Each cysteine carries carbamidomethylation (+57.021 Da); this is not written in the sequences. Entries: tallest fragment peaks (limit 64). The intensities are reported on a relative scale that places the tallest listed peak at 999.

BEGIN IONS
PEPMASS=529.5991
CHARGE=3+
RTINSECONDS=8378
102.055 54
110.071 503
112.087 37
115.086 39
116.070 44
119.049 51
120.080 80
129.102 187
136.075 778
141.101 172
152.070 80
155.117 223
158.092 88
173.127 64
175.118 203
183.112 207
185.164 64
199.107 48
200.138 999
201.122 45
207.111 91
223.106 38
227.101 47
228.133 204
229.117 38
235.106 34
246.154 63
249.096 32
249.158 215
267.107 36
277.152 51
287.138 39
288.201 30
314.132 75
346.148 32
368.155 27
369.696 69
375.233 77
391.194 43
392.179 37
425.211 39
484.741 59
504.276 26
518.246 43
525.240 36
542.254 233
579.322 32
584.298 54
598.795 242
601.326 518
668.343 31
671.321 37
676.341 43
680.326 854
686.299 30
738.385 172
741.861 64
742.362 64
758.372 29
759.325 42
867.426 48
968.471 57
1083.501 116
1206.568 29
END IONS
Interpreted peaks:
- y1, 175.12
- y2, 288.20
- y3, 375.23
- y5, 601.33
- y6, 738.39
- y6 2+, 369.70
- y7, 867.43
- y8, 968.47
- y8 2+, 484.74
- y10 2+, 598.80
- y11 2+, 680.33
- b2, 228.13
- b3, 391.19
- b4, 504.28
- b9, 1083.50
- b9 2+, 542.25
- y1-NH3, 158.09
- y5-NH3, 584.30
- y7-H2O 2+, 425.21
- y11-H2O 2+, 671.32
- a2, 200.14
- int. SL-CO, 173.13
- int. SL-H2O, 183.11
- int. PE-CO, 199.11
- int. SL, 201.12
- int. PE, 227.10
- int. LD, 229.12
- int. EH-H2O, 249.10
- int. IY-CO, 249.16
- int. EH, 267.11
- int. IY, 277.15
- int. PES, 314.13
- int. TEH, 368.16
- int. YLD, 392.18
- imm(E), 102.06
- imm(H), 110.07
- imm(R-NH3), 112.09
- imm(Y), 136.08
Putative IDs: {"NIYLDTEHPESLR": 0.99}
Modifications: none
Calculated monoisotopic mass: 1585.7736 Da
Matched intensity: 79%
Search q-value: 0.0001
Source protein: Prion-like-, putative (Bma-ketn-1, A0A4E9FQM8)
Position in protein: 1899-1911
Organism: Brugia malayi
Observed mass: 1585.775 Da

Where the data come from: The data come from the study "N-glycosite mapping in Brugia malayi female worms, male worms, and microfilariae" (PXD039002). The biological material was derived from Brugia malayi. Sample conditions: material: whole worms; time: adult male; treatment: PNGase F deglycosylation in 18O water; extract: total tryptic peptides (no enrichment). Digestion enzyme: trypsin. The spectra were recorded on Q Exactive.